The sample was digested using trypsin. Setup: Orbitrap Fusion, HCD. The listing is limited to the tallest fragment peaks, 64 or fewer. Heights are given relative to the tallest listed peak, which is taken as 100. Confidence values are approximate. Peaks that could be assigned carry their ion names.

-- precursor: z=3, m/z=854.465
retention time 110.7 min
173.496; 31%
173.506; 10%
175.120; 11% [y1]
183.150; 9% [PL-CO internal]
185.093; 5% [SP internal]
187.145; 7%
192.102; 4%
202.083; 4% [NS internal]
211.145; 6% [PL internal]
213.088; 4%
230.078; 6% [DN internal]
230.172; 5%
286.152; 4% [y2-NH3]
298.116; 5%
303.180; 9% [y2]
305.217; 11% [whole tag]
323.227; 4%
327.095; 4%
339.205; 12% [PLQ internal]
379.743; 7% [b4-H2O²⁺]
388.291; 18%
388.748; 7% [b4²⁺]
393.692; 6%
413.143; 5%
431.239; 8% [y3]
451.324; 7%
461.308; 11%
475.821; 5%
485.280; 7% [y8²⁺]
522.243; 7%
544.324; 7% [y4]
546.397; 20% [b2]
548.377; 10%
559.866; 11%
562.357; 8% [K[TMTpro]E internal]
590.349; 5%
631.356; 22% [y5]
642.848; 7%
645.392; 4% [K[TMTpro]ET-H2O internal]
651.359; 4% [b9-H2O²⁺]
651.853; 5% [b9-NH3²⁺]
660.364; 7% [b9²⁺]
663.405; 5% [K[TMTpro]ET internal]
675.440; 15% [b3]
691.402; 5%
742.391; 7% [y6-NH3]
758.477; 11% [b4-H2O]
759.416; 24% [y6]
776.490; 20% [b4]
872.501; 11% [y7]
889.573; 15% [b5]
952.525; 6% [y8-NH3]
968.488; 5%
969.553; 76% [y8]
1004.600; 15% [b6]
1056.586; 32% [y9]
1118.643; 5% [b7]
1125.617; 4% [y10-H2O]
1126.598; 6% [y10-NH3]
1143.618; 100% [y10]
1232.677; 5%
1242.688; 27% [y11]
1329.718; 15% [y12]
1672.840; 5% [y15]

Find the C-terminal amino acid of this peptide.
R (arginine).

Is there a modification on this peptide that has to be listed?
Yes, it carries a TMTpro tag on K2.

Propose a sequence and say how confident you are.
LK[TMTpro]ETIDNNSVSSPLQSLQQR - almost certain, 98%

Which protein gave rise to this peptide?
Eukaryotic translation initiation factor 3 subunit E (Eif3e, P60229), residues 192 to 211.

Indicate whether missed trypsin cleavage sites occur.
1, C-terminal to K2.

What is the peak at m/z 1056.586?
Assignment for m/z 1056.586: y9, i.e. the last 9 residues (SPLQSLQQR), charge 1+.

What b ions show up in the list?
b2, b3, b4, b5, b6, b7 and b9.